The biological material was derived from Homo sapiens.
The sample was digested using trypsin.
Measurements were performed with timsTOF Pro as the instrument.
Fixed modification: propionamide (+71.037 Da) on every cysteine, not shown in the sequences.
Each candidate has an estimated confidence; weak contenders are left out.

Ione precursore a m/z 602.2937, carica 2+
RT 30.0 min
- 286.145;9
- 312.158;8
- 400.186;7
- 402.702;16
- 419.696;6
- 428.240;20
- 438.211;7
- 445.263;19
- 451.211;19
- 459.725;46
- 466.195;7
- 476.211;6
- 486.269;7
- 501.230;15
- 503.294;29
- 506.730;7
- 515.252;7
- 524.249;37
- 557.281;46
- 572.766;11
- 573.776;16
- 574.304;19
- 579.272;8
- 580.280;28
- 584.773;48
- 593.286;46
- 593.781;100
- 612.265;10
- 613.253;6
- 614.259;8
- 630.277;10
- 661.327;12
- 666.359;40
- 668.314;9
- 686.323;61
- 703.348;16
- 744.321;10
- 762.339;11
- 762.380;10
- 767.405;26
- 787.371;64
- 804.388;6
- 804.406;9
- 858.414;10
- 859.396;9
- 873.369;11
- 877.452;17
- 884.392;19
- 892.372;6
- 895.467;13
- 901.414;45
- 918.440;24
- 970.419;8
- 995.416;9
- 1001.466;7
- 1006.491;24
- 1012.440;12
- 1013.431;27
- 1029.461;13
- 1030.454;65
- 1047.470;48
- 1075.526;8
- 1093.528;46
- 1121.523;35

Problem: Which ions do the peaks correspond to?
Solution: 445.263 -> y3 +NRR; 574.304 -> y4 +E; 703.348 -> y5 +E; 804.388 -> y6 +T; 402.702 -> y6²⁺; 918.440 -> y7 +N; 459.725 -> y7²⁺; 1047.470 -> y8 +E; 524.249 -> y8²⁺; 573.776 -> y9²⁺ +V; 286.145 -> b3 +GVE; 400.186 -> b4 +N; 501.230 -> b5 +T; 630.277 -> b6 +E; 873.369 -> b8 +EN; 1029.461 -> b9 +R; 428.240 -> y3-NH3; 557.281 -> y4-NH3; 686.323 -> y5-NH3; 787.371 -> y6-NH3; 901.414 -> y7-NH3; 451.211 -> y7-NH3²⁺; 1030.454 -> y8-NH3; 612.265 -> b6-H2O; 613.253 -> b6-NH3; 1012.440 -> b9-NH3; 506.730 -> b9-NH3²⁺; 1001.466 -> a9; 593.286 -> precursor-H2O²⁺; 593.781 -> precursor-NH3²⁺

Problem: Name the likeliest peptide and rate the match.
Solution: GVENTEENRR [almost certain]

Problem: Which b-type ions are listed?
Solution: b3, b4, b5, b6, b8 and b9.

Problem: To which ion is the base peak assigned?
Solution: m/z 593.781, ion precursor-NH3²⁺, the whole peptide after loss of ammonia.

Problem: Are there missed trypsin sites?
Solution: The sequence shows 1: after R9.